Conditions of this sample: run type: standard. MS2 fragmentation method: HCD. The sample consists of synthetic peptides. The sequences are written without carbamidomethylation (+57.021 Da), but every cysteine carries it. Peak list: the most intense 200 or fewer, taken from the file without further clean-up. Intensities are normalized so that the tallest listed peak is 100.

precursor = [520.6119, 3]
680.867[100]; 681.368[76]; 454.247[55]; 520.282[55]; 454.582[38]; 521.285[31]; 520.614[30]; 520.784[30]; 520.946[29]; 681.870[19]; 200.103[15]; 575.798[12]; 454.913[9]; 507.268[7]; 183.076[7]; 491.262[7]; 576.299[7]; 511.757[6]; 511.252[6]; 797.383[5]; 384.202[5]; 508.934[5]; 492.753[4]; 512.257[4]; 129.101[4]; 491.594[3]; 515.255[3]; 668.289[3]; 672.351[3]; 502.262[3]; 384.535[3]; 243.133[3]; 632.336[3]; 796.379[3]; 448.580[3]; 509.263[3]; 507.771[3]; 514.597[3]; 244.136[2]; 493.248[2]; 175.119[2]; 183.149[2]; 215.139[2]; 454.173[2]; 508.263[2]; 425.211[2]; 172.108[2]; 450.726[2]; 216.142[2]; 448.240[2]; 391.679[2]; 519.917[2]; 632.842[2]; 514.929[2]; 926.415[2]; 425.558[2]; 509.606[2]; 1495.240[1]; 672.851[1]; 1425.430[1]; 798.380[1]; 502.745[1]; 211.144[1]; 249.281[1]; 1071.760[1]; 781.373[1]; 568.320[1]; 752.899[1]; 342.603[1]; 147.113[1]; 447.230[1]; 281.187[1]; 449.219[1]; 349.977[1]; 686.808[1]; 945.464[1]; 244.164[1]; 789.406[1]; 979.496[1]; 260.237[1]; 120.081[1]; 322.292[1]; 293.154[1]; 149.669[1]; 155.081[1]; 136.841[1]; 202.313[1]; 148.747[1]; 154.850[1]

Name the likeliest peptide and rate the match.
AQPLHLQCPRSPR (99%)

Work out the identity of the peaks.
* 172.11 = a2
* 175.12 = y1
* 183.08 = b2-NH3
* 183.15 = internal PL-CO
* 200.10 = b2
* 211.14 = internal PL
* 450.73 = y7++
* 454.25 = y11+++
* 454.58 = y11+++ isotope
* 454.91 = y11+++ 2nd isotope
* 507.27 = y8++
* 507.77 = y8++ isotope
* 520.61 = precursor+++
* 520.95 = precursor+++ isotope
* 521.29 = precursor+++ 2nd isotope
* 575.80 = y9++
* 576.30 = y9++ isotope
* 632.34 = y10++
* 632.84 = y10++ isotope
* 672.35 = y11-NH3++
* 672.85 = y11-NH3++ isotope
* 680.87 = y11++
* 681.37 = y11++ isotope
* 681.87 = y11++ 2nd isotope